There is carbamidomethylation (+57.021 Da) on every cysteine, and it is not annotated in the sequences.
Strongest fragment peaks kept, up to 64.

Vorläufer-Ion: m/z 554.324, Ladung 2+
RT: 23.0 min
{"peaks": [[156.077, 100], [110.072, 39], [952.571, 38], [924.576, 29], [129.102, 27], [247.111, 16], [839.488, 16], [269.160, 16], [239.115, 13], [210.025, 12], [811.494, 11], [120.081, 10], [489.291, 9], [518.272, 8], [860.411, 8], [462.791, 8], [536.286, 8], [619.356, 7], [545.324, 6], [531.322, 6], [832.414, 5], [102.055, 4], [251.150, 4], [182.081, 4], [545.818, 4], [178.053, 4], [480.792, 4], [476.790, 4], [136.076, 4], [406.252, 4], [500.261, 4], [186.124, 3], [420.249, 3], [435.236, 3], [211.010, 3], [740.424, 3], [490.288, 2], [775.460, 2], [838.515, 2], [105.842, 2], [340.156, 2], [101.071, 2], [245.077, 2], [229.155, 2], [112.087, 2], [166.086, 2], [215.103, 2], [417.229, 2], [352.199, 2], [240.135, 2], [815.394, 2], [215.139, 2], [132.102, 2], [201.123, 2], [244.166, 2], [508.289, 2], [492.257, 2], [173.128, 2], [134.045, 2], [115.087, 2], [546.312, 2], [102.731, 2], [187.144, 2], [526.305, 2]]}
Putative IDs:
1. FGKRPPGVLH	99%
Chemical formula: C52H82N16O11; Matched intensity: 62%; Bond coverage: 6 of 9; Protein match: 2',3'-cyclic-nucleotide 3'-phosphodiesterase (CNP, P09543); Neutral mass: 1106.633 Da; Specificity: one end was not made by the enzyme; Residues the ladder does not order: G2-K3, P5-G7
Ions assigned:
  110.072 Imm-H
  112.087 Imm-R-17
  120.081 Imm-F
  156.077 y(1)
  186.124 int. GK
  251.150 y(2)-18
  269.160 y(2)
  420.249 b(8)(2+)
  476.790 b(9)(2+)
  480.792 y(9)(2+)
  489.291 b(4)
  545.324 prec-18(2+)
  545.818 prec-17(2+)
  619.356 y(6)
  740.424 b(7)
  775.460 y(7)
  811.494 a(8)
  839.488 b(8)
  924.576 a(9)
  952.571 b(9)

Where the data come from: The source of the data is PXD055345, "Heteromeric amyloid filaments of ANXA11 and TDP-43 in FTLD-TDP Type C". The sample was obtained from Homo sapiens. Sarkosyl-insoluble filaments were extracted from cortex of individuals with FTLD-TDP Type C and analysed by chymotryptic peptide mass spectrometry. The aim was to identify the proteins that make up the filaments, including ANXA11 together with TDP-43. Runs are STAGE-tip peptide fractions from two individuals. Experimental condition: material: prefrontal cortex, sarkosyl-insoluble filament extract; clinical group: FTLD-TDP type C; extract: sarkosyl-insoluble, chymotrypsin digest; fraction: 1. The peptides result from digestion with chymotrypsin. MS2 spectra: HCD, acquired on Q Exactive Plus.